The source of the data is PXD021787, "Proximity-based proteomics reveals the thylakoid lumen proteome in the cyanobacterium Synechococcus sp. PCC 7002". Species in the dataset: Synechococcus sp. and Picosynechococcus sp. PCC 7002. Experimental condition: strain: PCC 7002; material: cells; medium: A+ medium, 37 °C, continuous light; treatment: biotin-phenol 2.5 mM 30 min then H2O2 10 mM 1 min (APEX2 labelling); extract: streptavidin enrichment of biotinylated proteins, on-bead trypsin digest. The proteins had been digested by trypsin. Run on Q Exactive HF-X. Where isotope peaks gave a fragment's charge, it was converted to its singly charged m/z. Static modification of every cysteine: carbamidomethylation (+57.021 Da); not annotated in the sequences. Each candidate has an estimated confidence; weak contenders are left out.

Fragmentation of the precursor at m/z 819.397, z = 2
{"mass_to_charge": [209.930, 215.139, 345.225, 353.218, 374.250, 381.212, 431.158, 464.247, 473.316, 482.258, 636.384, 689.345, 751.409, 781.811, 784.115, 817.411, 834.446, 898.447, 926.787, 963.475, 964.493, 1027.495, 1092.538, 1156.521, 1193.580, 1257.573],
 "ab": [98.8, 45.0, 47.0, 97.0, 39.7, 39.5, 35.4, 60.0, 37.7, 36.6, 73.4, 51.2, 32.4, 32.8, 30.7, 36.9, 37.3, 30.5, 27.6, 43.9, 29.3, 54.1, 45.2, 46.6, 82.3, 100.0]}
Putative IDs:
- (pyro)-QGVITEEM(ox)DYVAKR: very high, 99%
Molecular formula: C70H112N18O25S; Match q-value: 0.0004; From protein: Phosphomethylpyrimidine synthase (thiC, B1XIG4); Residues: 23-36
Interpreted peaks:
int. IT 215.139
a4 353.218
y3 374.250
b4 381.212
b5-H2O 464.247
y4 473.316
b5 482.258
y5 636.384
y6 751.409
y7-CH4SO 834.446
y7 898.447
y8 1027.495
y9 1156.521
y10-CH4SO 1193.580
y10 1257.573